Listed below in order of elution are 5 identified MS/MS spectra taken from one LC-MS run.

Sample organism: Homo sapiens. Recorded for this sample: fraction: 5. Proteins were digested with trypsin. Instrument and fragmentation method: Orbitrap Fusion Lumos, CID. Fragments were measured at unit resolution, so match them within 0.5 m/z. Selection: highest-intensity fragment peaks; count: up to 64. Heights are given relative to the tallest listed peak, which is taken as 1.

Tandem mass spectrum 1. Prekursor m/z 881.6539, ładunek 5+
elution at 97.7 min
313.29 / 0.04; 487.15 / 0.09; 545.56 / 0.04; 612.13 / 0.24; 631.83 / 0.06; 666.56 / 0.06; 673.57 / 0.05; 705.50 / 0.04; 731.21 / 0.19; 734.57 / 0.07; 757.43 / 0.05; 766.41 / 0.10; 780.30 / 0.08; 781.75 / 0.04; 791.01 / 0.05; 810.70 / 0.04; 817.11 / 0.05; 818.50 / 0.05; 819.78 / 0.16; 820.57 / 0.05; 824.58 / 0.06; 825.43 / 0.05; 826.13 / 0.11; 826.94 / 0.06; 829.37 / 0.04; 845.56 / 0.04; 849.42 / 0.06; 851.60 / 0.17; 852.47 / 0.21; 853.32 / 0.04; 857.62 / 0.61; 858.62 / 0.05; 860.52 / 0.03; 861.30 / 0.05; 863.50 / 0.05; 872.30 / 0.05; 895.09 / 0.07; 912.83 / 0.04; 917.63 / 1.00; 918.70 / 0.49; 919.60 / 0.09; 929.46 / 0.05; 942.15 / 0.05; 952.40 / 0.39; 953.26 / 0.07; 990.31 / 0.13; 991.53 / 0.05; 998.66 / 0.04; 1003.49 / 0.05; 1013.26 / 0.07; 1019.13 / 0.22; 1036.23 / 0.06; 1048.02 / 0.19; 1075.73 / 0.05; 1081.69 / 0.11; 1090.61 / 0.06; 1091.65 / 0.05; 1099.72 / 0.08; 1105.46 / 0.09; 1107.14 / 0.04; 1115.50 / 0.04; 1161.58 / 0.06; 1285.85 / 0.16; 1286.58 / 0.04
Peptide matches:
- (tmt)-TGGMEGGTAVATSSLTADNDFK(tmt)PVGIGLPHSENNQDK(tmt) via the M+1 peak	0.90
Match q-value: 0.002
Identified fragments:
313.29 / 0.04 [?]; 487.15 / 0.09 [?]; 545.56 / 0.04 [?]; 612.13 / 0.24 [?]; 631.83 / 0.06 [?]; 666.56 / 0.06 [?]; 673.57 / 0.05 [?]; 705.50 / 0.04 [b5]; 731.21 / 0.19 [?]; 734.57 / 0.07 [?]; 757.43 / 0.05 [?]; 766.41 / 0.10 [?]; 780.30 / 0.08 [?]; 781.75 / 0.04 [?]; 791.01 / 0.05 [?]; 810.70 / 0.04 [?]; 817.11 / 0.05 [?]; 818.50 / 0.05 [?]; 819.78 / 0.16 [?]; 820.57 / 0.05 [?]; 824.58 / 0.06 [?]; 825.43 / 0.05 [?]; 826.13 / 0.11 [b16++]; 826.94 / 0.06 [?]; 829.37 / 0.04 [y5-H2O]; 845.56 / 0.04 [?]; 849.42 / 0.06 [?]; 851.60 / 0.17 [?]; 852.47 / 0.21 [?]; 853.32 / 0.04 [?]; 857.62 / 0.61 [?]; 858.62 / 0.05 [?]; 860.52 / 0.03 [?]; 861.30 / 0.05 [?]; 863.50 / 0.05 [?]; 872.30 / 0.05 [?]; 895.09 / 0.07 [?]; 912.83 / 0.04 [?]; 917.63 / 1.00 [y15++]; 918.70 / 0.49 [?]; 919.60 / 0.09 [?]; 929.46 / 0.05 [?]; 942.15 / 0.05 [?]; 952.40 / 0.39 [y22+++]; 953.26 / 0.07 [?]; 990.31 / 0.13 [y23+++]; 991.53 / 0.05 [?]; 998.66 / 0.04 [?]; 1003.49 / 0.05 [?]; 1013.26 / 0.07 [?]; 1019.13 / 0.22 [y24+++]; 1036.23 / 0.06 [?]; 1048.02 / 0.19 [y25+++]; 1075.73 / 0.05 [?]; 1081.69 / 0.11 [y26+++]; 1090.61 / 0.06 [b10]; 1091.65 / 0.05 [?]; 1099.72 / 0.08 [?]; 1105.46 / 0.09 [y27+++]; 1107.14 / 0.04 [b21++]; 1115.50 / 0.04 [?]; 1161.58 / 0.06 [b11]; 1285.85 / 0.16 [b22++]; 1286.58 / 0.04 [?]

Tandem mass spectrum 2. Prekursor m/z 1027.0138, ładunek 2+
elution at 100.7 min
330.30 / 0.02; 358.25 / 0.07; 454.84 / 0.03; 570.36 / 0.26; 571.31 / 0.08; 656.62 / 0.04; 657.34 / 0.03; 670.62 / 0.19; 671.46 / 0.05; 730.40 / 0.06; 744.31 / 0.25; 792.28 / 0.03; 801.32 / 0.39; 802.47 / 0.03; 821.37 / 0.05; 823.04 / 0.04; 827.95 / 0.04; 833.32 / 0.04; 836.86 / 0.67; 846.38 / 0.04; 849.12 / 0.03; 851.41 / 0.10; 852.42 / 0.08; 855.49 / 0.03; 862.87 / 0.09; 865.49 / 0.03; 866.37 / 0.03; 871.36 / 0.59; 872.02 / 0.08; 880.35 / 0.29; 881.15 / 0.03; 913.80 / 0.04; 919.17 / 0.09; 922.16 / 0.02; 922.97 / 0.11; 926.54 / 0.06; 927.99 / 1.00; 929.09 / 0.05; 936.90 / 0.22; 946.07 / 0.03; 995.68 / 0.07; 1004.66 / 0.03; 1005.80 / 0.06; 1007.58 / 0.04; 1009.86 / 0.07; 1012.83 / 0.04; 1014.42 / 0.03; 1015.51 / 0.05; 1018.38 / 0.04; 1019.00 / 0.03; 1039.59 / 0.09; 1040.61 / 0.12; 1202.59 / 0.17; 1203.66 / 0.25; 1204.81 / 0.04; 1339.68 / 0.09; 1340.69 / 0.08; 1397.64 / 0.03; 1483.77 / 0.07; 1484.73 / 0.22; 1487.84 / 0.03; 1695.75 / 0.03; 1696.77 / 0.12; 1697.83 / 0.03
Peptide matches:
- (tmt)-QPDSPTALYHFNASLY	0.99
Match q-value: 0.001
Identified fragments:
330.30 / 0.02 [a1]; 358.25 / 0.07 [b1]; 454.84 / 0.03 [?]; 570.36 / 0.26 [b3]; 571.31 / 0.08 [b3 M+1]; 656.62 / 0.04 [?]; 657.34 / 0.03 [b4]; 670.62 / 0.19 [b10++]; 671.46 / 0.05 [?]; 730.40 / 0.06 [?]; 744.31 / 0.25 [?]; 792.28 / 0.03 [?]; 801.32 / 0.39 [b12++]; 802.47 / 0.03 [?]; 821.37 / 0.05 [?]; 823.04 / 0.04 [?]; 827.95 / 0.04 [?]; 833.32 / 0.04 [y7-H2O]; 836.86 / 0.67 [b13++]; 846.38 / 0.04 [?]; 849.12 / 0.03 [?]; 851.41 / 0.10 [y7]; 852.42 / 0.08 [?]; 855.49 / 0.03 [b6]; 862.87 / 0.09 [?]; 865.49 / 0.03 [?]; 866.37 / 0.03 [?]; 871.36 / 0.59 [?]; 872.02 / 0.08 [?]; 880.35 / 0.29 [?]; 881.15 / 0.03 [?]; 913.80 / 0.04 [?]; 919.17 / 0.09 [?]; 922.16 / 0.02 [?]; 922.97 / 0.11 [?]; 926.54 / 0.06 [b7]; 927.99 / 1.00 [?]; 929.09 / 0.05 [?]; 936.90 / 0.22 [?]; 946.07 / 0.03 [?]; 995.68 / 0.07 [?]; 1004.66 / 0.03 [?]; 1005.80 / 0.06 [?]; 1007.58 / 0.04 [?]; 1009.86 / 0.07 [?]; 1012.83 / 0.04 [?]; 1014.42 / 0.03 [y8]; 1015.51 / 0.05 [?]; 1018.38 / 0.04 [?]; 1019.00 / 0.03 [?]; 1039.59 / 0.09 [b8]; 1040.61 / 0.12 [?]; 1202.59 / 0.17 [b9]; 1203.66 / 0.25 [?]; 1204.81 / 0.04 [?]; 1339.68 / 0.09 [b10]; 1340.69 / 0.08 [b10 M+1]; 1397.64 / 0.03 [?]; 1483.77 / 0.07 [y13]; 1484.73 / 0.22 [?]; 1487.84 / 0.03 [?]; 1695.75 / 0.03 [y15]; 1696.77 / 0.12 [?]; 1697.83 / 0.03 [?]

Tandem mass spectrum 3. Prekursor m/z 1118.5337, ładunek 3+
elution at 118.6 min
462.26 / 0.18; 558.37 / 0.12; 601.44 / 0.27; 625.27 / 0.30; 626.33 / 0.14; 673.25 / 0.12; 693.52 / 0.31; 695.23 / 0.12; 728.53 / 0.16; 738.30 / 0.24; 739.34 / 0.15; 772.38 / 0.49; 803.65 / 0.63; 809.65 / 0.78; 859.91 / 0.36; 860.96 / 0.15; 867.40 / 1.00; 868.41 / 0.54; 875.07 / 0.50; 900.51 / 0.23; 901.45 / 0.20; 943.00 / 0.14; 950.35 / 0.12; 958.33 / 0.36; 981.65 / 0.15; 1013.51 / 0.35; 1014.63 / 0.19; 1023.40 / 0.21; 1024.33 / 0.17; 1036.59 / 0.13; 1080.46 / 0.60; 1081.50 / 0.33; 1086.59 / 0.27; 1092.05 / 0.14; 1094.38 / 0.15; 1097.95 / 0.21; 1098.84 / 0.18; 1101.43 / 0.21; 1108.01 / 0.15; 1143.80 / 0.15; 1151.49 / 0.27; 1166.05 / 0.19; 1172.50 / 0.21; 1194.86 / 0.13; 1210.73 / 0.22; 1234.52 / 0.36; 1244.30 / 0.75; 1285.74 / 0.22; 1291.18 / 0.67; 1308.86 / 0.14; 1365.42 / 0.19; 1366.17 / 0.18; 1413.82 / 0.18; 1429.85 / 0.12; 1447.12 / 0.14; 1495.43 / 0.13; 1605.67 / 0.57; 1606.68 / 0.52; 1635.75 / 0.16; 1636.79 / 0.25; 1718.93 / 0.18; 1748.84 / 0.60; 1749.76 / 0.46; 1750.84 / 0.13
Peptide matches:
- (tmt)-NDVDVQIDQESYLPEDIAGGVEIYN(deam)GDR	0.90
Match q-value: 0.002
Identified fragments:
462.26 / 0.18 [y4]; 558.37 / 0.12 [b3]; 601.44 / 0.27 [?]; 625.27 / 0.30 [y5]; 626.33 / 0.14 [y5 M+1]; 673.25 / 0.12 [b4]; 693.52 / 0.31 [b10++]; 695.23 / 0.12 [?]; 728.53 / 0.16 [?]; 738.30 / 0.24 [y6]; 739.34 / 0.15 [?]; 772.38 / 0.49 [b5]; 803.65 / 0.63 [y15++]; 809.65 / 0.78 [?]; 859.91 / 0.36 [y16++]; 860.96 / 0.15 [?]; 867.40 / 1.00 [y7]; 868.41 / 0.54 [y7 M+1]; 875.07 / 0.50 [b13++]; 900.51 / 0.23 [b6]; 901.45 / 0.20 [?]; 943.00 / 0.14 [?]; 950.35 / 0.12 [?]; 958.33 / 0.36 [?]; 981.65 / 0.15 [?]; 1013.51 / 0.35 [b7]; 1014.63 / 0.19 [b7 M+1]; 1023.40 / 0.21 [y9]; 1024.33 / 0.17 [y9 M+1]; 1036.59 / 0.13 [b16-H2O++]; 1080.46 / 0.60 [y10]; 1081.50 / 0.33 [y10 M+1]; 1086.59 / 0.27 [?]; 1092.05 / 0.14 [?]; 1094.38 / 0.15 [?]; 1097.95 / 0.21 [?]; 1098.84 / 0.18 [?]; 1101.43 / 0.21 [?]; 1108.01 / 0.15 [?]; 1143.80 / 0.15 [?]; 1151.49 / 0.27 [y11]; 1166.05 / 0.19 [b19++]; 1172.50 / 0.21 [?]; 1194.86 / 0.13 [b20++]; 1210.73 / 0.22 [?]; 1234.52 / 0.36 [?]; 1244.30 / 0.75 [b21++]; 1285.74 / 0.22 [?]; 1291.18 / 0.67 [?]; 1308.86 / 0.14 [b22++]; 1365.42 / 0.19 [b23++]; 1366.17 / 0.18 [?]; 1413.82 / 0.18 [?]; 1429.85 / 0.12 [?]; 1447.12 / 0.14 [b24++]; 1495.43 / 0.13 [b25-H2O++]; 1605.67 / 0.57 [y15]; 1606.68 / 0.52 [y15 M+1]; 1635.75 / 0.16 [b12]; 1636.79 / 0.25 [?]; 1718.93 / 0.18 [y16]; 1748.84 / 0.60 [b13]; 1749.76 / 0.46 [b13 M+1]; 1750.84 / 0.13 [?]

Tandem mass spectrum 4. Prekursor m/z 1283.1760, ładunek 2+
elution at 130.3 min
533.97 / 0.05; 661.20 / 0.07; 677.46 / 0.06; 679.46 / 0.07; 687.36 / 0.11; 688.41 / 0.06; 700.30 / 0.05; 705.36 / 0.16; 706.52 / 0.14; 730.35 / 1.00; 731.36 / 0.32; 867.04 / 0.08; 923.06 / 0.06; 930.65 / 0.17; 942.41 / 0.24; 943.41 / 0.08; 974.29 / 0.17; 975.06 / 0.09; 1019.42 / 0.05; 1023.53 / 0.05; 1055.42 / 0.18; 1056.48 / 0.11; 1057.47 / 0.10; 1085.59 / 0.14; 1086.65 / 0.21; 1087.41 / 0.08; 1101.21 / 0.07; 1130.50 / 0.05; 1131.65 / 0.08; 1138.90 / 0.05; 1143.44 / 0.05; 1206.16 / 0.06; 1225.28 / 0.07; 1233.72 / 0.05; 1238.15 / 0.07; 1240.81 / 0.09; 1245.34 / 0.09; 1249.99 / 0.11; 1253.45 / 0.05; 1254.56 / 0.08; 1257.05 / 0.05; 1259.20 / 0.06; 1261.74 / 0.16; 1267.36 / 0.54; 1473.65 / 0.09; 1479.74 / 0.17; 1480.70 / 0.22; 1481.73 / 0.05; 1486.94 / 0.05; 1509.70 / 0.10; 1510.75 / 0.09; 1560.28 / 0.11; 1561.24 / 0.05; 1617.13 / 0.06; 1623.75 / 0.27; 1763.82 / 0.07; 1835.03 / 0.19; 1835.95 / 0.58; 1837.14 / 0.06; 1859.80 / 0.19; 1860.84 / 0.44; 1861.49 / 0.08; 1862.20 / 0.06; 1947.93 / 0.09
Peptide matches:
- (tmt)-TSLSSPPWPEVVLPDPVEETR via the M+1 peak	0.90
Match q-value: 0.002
Identified fragments:
533.97 / 0.05 [?]; 661.20 / 0.07 [?]; 677.46 / 0.06 [a5]; 679.46 / 0.07 [?]; 687.36 / 0.11 [b5-H2O]; 688.41 / 0.06 [b5-H2O M+1]; 700.30 / 0.05 [?]; 705.36 / 0.16 [b5]; 706.52 / 0.14 [?]; 730.35 / 1.00 [y6]; 731.36 / 0.32 [y6 M+1]; 867.04 / 0.08 [?]; 923.06 / 0.06 [?]; 930.65 / 0.17 [y16++]; 942.41 / 0.24 [y8]; 943.41 / 0.08 [y8 M+1]; 974.29 / 0.17 [y17++]; 975.06 / 0.09 [?]; 1019.42 / 0.05 [?]; 1023.53 / 0.05 [?]; 1055.42 / 0.18 [y9]; 1056.48 / 0.11 [y9 M+1]; 1057.47 / 0.10 [?]; 1085.59 / 0.14 [b8]; 1086.65 / 0.21 [?]; 1087.41 / 0.08 [?]; 1101.21 / 0.07 [?]; 1130.50 / 0.05 [?]; 1131.65 / 0.08 [?]; 1138.90 / 0.05 [?]; 1143.44 / 0.05 [?]; 1206.16 / 0.06 [?]; 1225.28 / 0.07 [?]; 1233.72 / 0.05 [?]; 1238.15 / 0.07 [?]; 1240.81 / 0.09 [?]; 1245.34 / 0.09 [?]; 1249.99 / 0.11 [?]; 1253.45 / 0.05 [?]; 1254.56 / 0.08 [?]; 1257.05 / 0.05 [?]; 1259.20 / 0.06 [?]; 1261.74 / 0.16 [?]; 1267.36 / 0.54 [?]; 1473.65 / 0.09 [?]; 1479.74 / 0.17 [y13]; 1480.70 / 0.22 [?]; 1481.73 / 0.05 [?]; 1486.94 / 0.05 [?]; 1509.70 / 0.10 [b12]; 1510.75 / 0.09 [b12 M+1]; 1560.28 / 0.11 [?]; 1561.24 / 0.05 [?]; 1617.13 / 0.06 [?]; 1623.75 / 0.27 [?]; 1763.82 / 0.07 [?]; 1835.03 / 0.19 [b15]; 1835.95 / 0.58 [?]; 1837.14 / 0.06 [?]; 1859.80 / 0.19 [y16]; 1860.84 / 0.44 [?]; 1861.49 / 0.08 [?]; 1862.20 / 0.06 [?]; 1947.93 / 0.09 [?]

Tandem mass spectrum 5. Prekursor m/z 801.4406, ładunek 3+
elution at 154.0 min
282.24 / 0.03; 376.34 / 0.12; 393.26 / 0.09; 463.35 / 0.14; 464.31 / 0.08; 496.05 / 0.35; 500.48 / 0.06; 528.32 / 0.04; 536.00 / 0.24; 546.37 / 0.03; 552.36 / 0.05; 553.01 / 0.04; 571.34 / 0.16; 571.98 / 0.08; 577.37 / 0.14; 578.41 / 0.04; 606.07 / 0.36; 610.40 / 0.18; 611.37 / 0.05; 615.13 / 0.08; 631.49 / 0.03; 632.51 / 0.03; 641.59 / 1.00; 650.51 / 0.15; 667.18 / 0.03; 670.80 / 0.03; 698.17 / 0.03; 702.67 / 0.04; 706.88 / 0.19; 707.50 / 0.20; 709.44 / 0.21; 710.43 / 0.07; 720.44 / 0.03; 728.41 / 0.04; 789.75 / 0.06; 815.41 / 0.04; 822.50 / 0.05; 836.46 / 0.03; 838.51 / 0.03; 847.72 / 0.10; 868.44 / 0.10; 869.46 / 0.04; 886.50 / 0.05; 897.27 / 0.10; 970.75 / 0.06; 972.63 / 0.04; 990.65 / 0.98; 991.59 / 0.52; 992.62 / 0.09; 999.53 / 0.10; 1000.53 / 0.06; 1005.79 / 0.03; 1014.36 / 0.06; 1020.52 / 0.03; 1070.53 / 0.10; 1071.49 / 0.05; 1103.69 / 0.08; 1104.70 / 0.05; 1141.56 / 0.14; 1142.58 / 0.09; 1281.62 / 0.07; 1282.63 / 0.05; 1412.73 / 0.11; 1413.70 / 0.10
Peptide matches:
- (tmt)-YAIC(triox)SALAASALPALVM(ox)SK(tmt)	0.90
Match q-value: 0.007
Identified fragments:
282.24 / 0.03 [?]; 376.34 / 0.12 [y1]; 393.26 / 0.09 [b1]; 463.35 / 0.14 [y2]; 464.31 / 0.08 [b2]; 496.05 / 0.35 [y7++]; 500.48 / 0.06 [?]; 528.32 / 0.04 [?]; 536.00 / 0.24 [b8++]; 546.37 / 0.03 [?]; 552.36 / 0.05 [y8++]; 553.01 / 0.04 [?]; 571.34 / 0.16 [b9++]; 571.98 / 0.08 [?]; 577.37 / 0.14 [b3]; 578.41 / 0.04 [b3 M+1]; 606.07 / 0.36 [b10-H2O++]; 610.40 / 0.18 [y3]; 611.37 / 0.05 [y3 M+1]; 615.13 / 0.08 [b10++]; 631.49 / 0.03 [y10++]; 632.51 / 0.03 [?]; 641.59 / 1.00 [b11-H2O++]; 650.51 / 0.15 [b11++]; 667.18 / 0.03 [y11++]; 670.80 / 0.03 [?]; 698.17 / 0.03 [?]; 702.67 / 0.04 [y12++]; 706.88 / 0.19 [b12++]; 707.50 / 0.20 [?]; 709.44 / 0.21 [y4]; 710.43 / 0.07 [?]; 720.44 / 0.03 [?]; 728.41 / 0.04 [b4]; 789.75 / 0.06 [?]; 815.41 / 0.04 [b5]; 822.50 / 0.05 [y5]; 836.46 / 0.03 [?]; 838.51 / 0.03 [?]; 847.72 / 0.10 [b15++]; 868.44 / 0.10 [b6-H2O]; 869.46 / 0.04 [b6-H2O M+1]; 886.50 / 0.05 [b6]; 897.27 / 0.10 [b16++]; 970.75 / 0.06 [?]; 972.63 / 0.04 [y7-H2O]; 990.65 / 0.98 [y7]; 991.59 / 0.52 [y7 M+1]; 992.62 / 0.09 [?]; 999.53 / 0.10 [b7]; 1000.53 / 0.06 [b7 M+1]; 1005.79 / 0.03 [?]; 1014.36 / 0.06 [?]; 1020.52 / 0.03 [?]; 1070.53 / 0.10 [b8]; 1071.49 / 0.05 [b8 M+1]; 1103.69 / 0.08 [y8]; 1104.70 / 0.05 [y8 M+1]; 1141.56 / 0.14 [b9]; 1142.58 / 0.09 [b9 M+1]; 1281.62 / 0.07 [b11-H2O]; 1282.63 / 0.05 [b11-H2O M+1]; 1412.73 / 0.11 [b12]; 1413.70 / 0.10 [b12 M+1]